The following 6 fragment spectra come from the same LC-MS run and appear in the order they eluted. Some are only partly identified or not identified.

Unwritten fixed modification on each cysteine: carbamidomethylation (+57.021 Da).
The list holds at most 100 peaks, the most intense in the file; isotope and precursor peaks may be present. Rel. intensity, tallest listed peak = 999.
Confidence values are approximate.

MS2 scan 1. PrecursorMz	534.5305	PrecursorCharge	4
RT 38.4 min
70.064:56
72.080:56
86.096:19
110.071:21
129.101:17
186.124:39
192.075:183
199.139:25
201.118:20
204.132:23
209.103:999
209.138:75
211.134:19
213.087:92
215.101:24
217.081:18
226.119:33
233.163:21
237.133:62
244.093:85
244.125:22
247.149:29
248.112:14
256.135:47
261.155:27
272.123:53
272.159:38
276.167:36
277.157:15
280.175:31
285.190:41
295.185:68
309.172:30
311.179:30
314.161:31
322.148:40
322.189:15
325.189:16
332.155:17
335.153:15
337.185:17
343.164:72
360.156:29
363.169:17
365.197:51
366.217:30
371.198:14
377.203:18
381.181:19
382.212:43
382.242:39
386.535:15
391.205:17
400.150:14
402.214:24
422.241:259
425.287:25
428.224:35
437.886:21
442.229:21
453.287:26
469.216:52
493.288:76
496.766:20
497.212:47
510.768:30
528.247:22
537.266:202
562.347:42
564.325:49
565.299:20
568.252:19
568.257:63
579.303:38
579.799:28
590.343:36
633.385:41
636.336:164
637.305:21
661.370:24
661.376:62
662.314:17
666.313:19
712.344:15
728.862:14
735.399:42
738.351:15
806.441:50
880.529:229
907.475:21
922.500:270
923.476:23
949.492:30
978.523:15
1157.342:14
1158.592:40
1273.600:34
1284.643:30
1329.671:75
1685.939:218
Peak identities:
imm. P: 70.064
imm. V: 72.080
imm. H: 110.071
y1-H2O: 129.101
int GK: 186.124
b2: 209.103
int HV-CO: 209.138
int PD: 213.087
int VD: 215.101
int HV: 237.133
int DGA: 244.093
b5(2+): 247.149
int VDG: 272.123
int TAV: 272.159
y2-NH3: 277.157
a3: 280.175
int VGK: 285.190
b7-H2O(2+): 322.189
int VDGA: 343.164
int PDF: 360.156
b4: 365.197
int VGKP: 382.242
b11(3+): 386.535
y4: 422.241
b9-H2O(2+): 428.224
b5: 493.288
int PDFH: 497.212
b10(2+): 510.768
int PAPDF: 528.247
y5: 537.266
a6: 562.347
int PDFHA: 568.252
b11(2+): 579.303
b11(2+) isotope: 579.799
b6: 590.343
a7: 633.385
y6: 636.336
b7: 661.376
y14-H2O(2+): 728.862
y7: 735.399
y8: 806.441
y9: 907.475
y10: 978.523
b13: 1329.671
Likeliest peptide: AHVGKPAPDFHATAVVDGAFK (confidence 99%)
Mods: none
Theoretical neutral mass: 2134.0960 Da
Precursor mass error: -1.4 ppm
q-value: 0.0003
Protein match: Peroxiredoxin-2 (PRDX2, A0ABI8ARQ5)
Residues: 6-26

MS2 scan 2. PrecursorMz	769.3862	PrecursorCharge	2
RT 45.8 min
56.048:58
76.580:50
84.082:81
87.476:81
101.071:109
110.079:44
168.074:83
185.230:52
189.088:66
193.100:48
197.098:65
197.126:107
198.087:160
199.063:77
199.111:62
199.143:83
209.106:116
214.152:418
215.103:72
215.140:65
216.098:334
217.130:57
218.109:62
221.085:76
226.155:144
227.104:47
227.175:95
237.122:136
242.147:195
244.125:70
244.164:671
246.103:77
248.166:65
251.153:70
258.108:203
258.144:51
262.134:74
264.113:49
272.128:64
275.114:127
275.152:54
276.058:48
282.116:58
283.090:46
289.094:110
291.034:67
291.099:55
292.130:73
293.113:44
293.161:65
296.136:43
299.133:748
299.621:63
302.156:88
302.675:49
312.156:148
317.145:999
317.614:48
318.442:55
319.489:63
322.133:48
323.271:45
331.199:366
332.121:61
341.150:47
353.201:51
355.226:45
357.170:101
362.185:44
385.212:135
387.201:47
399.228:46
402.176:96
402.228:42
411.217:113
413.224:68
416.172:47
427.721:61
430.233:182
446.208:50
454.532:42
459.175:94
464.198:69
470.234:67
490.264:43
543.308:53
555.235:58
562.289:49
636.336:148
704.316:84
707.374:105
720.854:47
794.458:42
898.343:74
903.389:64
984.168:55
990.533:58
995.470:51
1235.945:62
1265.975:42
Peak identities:
imm. K-NH3: 84.082
imm. Q: 101.071
b2: 189.088
y2-H2O: 226.155
y2: 244.164
int GFS: 292.130
b3-H2O: 299.133
b3: 317.145
y3: 331.199
b4: 430.233
b5: 543.308
y6: 636.336
y7: 707.374
y9: 995.470
Likeliest peptide: TSQLLCQATGFSPK (confidence 99%)
Mods: only the fixed ones
Theoretical neutral mass: 1536.7606 Da
Precursor mass error: -1.8 ppm
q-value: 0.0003
Protein match: Ig-like domain-containing protein (A0ABI7Y275)
Residues: 107-120

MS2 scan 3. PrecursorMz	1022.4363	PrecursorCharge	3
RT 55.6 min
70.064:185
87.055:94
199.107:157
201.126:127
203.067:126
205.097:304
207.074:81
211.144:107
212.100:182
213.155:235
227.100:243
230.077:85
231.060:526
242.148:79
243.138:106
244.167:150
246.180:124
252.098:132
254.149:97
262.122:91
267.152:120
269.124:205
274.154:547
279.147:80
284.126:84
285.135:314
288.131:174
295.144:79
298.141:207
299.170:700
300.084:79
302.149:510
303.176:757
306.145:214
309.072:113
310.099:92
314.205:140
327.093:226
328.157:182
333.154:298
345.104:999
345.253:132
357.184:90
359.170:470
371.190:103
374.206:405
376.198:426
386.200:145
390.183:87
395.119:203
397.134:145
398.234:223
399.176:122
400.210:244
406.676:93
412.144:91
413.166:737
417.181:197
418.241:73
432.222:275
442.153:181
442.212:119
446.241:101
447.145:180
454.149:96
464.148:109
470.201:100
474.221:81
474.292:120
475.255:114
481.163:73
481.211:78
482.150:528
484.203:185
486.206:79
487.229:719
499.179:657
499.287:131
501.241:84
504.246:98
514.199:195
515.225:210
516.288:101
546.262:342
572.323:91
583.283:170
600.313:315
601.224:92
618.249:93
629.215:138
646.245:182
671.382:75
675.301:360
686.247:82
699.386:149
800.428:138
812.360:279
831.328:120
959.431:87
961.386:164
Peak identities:
imm. P: 70.064
imm. N: 87.055
a2: 203.067
b2: 231.060
int NPG: 269.124
int PEA: 298.141
int GQL: 299.170
int PGF: 302.149
y2: 303.176
int LVT: 314.205
b3-H2O: 327.093
int FGQ: 333.154
b3: 345.104
int PGFG: 359.170
int PEAD: 413.166
y3: 432.222
b4: 442.153
int FGQL: 446.241
b5-H2O: 481.163
b5-NH3: 482.150
int PEADA: 484.203
int PGFGQ: 487.229
b5: 499.179
y4: 546.262
int PGFGQL: 600.313
a6: 618.249
b6-NH3: 629.215
b6: 646.245
y5: 675.301
b7-NH3: 686.247
y6: 812.360
b8: 831.328
y7: 959.431
y16(2+): 961.386
Likeliest peptide: DDNPGFGQLVTPEADAM[Oxidation]CTAFHENEQR (confidence 99%)
Mods: oxidation on M17
Theoretical neutral mass: 3064.2927 Da
Precursor mass error: -1.8 ppm
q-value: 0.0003
Protein match: Albumin (ALB, P49064)
Residues: 131-157

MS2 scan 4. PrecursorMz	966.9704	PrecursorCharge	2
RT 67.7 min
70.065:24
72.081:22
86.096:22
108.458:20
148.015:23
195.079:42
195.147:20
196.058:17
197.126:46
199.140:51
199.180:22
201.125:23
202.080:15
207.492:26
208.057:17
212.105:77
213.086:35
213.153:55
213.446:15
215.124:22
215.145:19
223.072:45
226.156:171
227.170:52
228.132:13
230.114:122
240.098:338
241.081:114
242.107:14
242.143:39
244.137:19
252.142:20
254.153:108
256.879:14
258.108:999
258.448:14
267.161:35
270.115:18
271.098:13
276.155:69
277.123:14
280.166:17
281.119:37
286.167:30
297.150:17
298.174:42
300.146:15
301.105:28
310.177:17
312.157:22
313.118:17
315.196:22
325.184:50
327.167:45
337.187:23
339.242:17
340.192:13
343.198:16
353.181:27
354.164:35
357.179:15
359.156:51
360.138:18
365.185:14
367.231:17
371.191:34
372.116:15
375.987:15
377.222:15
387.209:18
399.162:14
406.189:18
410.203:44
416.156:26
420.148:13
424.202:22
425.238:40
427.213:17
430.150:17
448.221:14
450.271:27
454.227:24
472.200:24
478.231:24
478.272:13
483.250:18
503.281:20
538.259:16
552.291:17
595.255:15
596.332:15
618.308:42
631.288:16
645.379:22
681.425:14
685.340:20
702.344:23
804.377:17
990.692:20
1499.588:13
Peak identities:
imm. P: 70.065
imm. V: 72.081
imm. L/I: 86.096
int PV: 197.126
int VT: 201.125
int NL: 228.132
a2: 230.114
b2-H2O: 240.098
b2-NH3: 241.081
b2: 258.108
y2: 276.155
int PVT-H2O: 280.166
int PVT: 298.174
a3: 343.198
b3-H2O: 353.181
b3-NH3: 354.164
int TQE: 359.156
int IGPV: 367.231
b3: 371.191
b4-H2O: 410.203
int WDN: 416.156
int DNLE: 472.200
y4: 503.281
y5: 618.308
int PVTQEF: 702.344
Likeliest peptide: EQIGPVTQEFWDNLEK (confidence 80%); or EQLGPVTQEFWDNLEK (confidence 10%)

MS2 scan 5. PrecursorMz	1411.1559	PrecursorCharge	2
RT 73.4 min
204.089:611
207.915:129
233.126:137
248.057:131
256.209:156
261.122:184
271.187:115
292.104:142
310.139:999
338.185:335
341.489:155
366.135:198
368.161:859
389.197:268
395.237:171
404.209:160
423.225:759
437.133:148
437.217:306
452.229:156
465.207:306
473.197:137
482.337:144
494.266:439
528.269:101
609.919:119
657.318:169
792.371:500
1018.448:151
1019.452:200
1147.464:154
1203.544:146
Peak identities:
int PPD: 310.139
y2: 338.185
b3: 368.161
int PPDI: 423.225
a4: 437.217
y3: 452.229
b4: 465.207
int PPDIA: 494.266
y6: 792.371
y8: 1018.448
y10: 1203.544
Likeliest peptide: GFYPPDIAVEWEITGQPEPENNYR (confidence 90%)
Mods: none
Theoretical neutral mass: 2820.3031 Da
Precursor mass error: -2.1 ppm
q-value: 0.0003
Protein match: IgG constant region (A0A291NHG6)
Residues: 282-305

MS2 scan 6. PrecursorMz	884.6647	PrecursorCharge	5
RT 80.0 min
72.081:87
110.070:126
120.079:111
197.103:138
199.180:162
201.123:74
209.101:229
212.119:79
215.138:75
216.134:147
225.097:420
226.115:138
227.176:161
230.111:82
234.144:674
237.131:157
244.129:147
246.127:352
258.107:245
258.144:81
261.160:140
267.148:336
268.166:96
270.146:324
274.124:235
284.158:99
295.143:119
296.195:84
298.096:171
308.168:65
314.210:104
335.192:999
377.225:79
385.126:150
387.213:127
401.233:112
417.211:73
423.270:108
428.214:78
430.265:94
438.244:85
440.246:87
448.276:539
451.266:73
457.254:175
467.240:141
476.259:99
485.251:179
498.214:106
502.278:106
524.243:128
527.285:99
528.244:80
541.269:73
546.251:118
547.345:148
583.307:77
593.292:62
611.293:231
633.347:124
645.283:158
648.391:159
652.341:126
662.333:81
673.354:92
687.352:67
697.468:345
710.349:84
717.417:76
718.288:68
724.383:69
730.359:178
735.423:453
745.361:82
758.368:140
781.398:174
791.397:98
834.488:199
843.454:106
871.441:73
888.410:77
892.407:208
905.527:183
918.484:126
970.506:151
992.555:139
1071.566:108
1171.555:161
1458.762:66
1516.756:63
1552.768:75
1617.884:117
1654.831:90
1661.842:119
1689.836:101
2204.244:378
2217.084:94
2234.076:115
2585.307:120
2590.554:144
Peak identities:
imm. V: 72.081
imm. H: 110.070
imm. F: 120.079
a2: 199.180
y2-H2O: 216.134
b2: 227.176
y2: 234.144
int AVS: 258.144
int PAV: 268.166
int TPA: 270.146
b3-H2O: 296.195
b3: 314.210
y3: 335.192
int SHC: 385.126
int FTPA: 417.211
a4: 423.270
y4-H2O: 430.265
y4: 448.276
b4: 451.266
int PAVHA: 476.259
int LSHC: 498.214
y5: 547.345
b5: 611.293
y6: 648.391
y7-H2O: 717.417
b6: 724.383
y7: 735.423
y8: 834.488
y9: 905.527
Likeliest peptide: LLSHCLLVTLACHHPTEFTPAVHASLDKFFAAVSTVLTSK (confidence 90%)
Mods: only the fixed ones
Theoretical neutral mass: 4418.2919 Da
Precursor mass error: -1.1 ppm
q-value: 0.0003

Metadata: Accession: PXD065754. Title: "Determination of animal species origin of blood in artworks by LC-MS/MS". The study identifies species-specific tryptic peptides of blood proteins from seven animal species (cat, cow, dog, goose, hen, human, pig) to determine the animal origin of blood used in artworks. Reference blood samples, model blood coatings and samples from lacquer artworks were digested and analysed by LC-MS/MS. Reference samples were each measured three times. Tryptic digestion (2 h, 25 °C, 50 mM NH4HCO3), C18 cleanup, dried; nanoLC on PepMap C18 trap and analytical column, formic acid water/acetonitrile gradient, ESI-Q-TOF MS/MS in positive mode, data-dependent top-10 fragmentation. Experimental condition: extract: tryptic peptide digest. The protein sample was treated with trypsin for digestion. Acquisition was done on timsTOF HT.